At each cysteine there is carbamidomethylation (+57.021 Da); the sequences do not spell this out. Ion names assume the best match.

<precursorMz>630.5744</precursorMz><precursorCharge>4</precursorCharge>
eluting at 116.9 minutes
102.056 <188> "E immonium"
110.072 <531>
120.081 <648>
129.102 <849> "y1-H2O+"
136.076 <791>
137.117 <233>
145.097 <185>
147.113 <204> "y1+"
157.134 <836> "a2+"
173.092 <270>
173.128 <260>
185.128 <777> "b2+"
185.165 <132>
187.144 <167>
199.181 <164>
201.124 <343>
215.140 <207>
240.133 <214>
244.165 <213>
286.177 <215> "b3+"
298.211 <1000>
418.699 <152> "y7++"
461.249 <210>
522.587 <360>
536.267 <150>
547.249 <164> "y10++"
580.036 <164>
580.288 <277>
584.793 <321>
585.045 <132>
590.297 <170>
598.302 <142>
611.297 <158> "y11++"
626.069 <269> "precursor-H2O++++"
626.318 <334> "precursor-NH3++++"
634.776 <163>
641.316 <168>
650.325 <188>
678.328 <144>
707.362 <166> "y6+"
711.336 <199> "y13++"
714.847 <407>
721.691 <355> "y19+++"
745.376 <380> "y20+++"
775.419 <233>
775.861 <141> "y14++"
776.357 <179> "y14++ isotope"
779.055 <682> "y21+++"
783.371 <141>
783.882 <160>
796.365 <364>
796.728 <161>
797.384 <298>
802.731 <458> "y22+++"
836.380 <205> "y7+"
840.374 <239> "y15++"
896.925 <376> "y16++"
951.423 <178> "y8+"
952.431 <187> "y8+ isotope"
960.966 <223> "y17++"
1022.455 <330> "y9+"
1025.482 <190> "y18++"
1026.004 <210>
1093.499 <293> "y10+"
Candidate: LATALQ[Deamidated]KLEEAEKAADESERGMK
P(correct): 80%
Other candidates: LATALQKLEEAEKAADESERGMK with an M+1 precursor 15%
Deamidation and a 13C precursor both add about 1 Da.
Measured neutral mass: 2518.268 Da

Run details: The sample under study is from Homo sapiens. Sample conditions: material: prostate tissue, FFPE radical prostatectomy; extract: whole cell protein extract, FASP digest; method: super-SILAC spike-in, SAX fractionation, Q Exactive. The digestion used trypsin. For these spectra the fragmentation method was HCD.